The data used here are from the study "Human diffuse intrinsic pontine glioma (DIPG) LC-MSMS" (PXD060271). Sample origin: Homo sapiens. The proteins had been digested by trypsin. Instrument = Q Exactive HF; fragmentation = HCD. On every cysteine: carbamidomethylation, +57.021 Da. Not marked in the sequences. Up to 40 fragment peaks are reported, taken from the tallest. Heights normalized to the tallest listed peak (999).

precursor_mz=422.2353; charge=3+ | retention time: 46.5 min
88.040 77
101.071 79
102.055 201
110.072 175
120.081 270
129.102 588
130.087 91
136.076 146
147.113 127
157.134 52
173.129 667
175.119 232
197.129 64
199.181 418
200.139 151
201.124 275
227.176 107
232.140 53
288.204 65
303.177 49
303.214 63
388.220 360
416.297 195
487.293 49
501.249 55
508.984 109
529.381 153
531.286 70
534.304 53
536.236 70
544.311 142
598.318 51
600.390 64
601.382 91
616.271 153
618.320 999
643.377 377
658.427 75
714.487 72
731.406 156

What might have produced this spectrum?
#1 DKEYAEIIRK [0.99]

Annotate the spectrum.
m/z 147.113: y1
m/z 303.214: y2
m/z 416.297: y3
m/z 529.381: y4
m/z 658.427: y5
m/z 536.236: b4
m/z 129.102: y1-18
m/z 130.087: y1-17
m/z 200.139: y3-17^2
m/z 88.040: a1
m/z 102.055: imm(E)
m/z 136.076: imm(Y)

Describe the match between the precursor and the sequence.
The m/z calculates to 422.2347, so the error is +1.4 ppm.

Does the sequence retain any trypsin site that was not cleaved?
Number missed: 2, directly after K2 and R9.